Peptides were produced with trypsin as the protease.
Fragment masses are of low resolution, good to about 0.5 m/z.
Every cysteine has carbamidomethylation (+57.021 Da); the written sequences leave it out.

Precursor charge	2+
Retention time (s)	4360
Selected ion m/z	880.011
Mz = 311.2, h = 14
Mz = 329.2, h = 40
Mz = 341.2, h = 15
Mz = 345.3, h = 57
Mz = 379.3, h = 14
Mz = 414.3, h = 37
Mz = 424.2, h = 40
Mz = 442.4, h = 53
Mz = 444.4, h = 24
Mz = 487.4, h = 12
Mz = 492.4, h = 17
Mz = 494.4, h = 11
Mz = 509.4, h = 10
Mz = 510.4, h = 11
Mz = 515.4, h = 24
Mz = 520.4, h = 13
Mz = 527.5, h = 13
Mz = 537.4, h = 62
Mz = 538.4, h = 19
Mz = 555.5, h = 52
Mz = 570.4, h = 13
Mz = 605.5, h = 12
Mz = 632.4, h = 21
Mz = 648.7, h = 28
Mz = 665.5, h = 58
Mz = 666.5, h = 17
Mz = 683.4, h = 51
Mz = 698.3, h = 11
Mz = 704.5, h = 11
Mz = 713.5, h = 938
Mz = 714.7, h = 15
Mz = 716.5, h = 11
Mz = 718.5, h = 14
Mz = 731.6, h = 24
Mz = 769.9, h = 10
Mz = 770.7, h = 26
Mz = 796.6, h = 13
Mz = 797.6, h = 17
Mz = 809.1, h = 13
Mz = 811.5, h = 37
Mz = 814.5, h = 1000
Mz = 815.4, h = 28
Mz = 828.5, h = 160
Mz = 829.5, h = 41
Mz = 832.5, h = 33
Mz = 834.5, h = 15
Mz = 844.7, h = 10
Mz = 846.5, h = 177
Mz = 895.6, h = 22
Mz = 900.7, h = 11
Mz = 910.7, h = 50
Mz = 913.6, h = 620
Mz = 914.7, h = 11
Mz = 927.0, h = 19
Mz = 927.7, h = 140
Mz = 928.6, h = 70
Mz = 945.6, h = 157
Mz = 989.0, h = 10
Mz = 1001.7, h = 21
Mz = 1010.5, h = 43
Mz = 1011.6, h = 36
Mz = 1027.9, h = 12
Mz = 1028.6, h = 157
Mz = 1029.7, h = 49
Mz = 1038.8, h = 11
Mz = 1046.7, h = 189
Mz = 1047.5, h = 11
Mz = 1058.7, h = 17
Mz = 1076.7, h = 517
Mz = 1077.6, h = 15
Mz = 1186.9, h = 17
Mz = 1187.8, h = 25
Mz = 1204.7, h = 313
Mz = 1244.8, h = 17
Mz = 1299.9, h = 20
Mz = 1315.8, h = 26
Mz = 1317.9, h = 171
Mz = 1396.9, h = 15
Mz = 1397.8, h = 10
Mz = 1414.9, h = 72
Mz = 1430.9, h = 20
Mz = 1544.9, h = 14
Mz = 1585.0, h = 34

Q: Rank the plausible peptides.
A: TINILQYVTPTAVGIR
How sure: firm
Next best: none close

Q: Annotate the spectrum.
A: b3 329.2, y3 345.3, a4 414.3, b4-H2O 424.2, b4 442.4, y4 444.4, y5 515.4, b5-H2O 537.4, b5 555.5, b6-H2O 665.5, b6 683.4, y7 713.5, y7 13C 714.7, y8 814.5, y8 13C 815.4, b7-H2O 828.5, b7 846.5, y9-H2O 895.6, y9 913.6, y9 13C 914.7, b8-H2O 927.7, b8 945.6, b9-H2O 1028.6, b9 1046.7, y10 1076.7, y10 13C 1077.6, y11-NH3 1187.8, y11 1204.7, b12 1315.8, y12 1317.9, b13 1414.9, b15 1585.0

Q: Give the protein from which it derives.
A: XK-related protein 6 (Xkr6, E9Q6C8, Mus musculus), residues 606 to 621; number of other genes with the same peptide: 2.

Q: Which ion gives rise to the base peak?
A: m/z 814.5, ion y8, the last 8 residues (TPTAVGIR), charge 1+.

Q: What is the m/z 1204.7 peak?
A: The peak at m/z 1204.7 belongs to y11, i.e. the last 11 residues (QYVTPTAVGIR), charge 1+.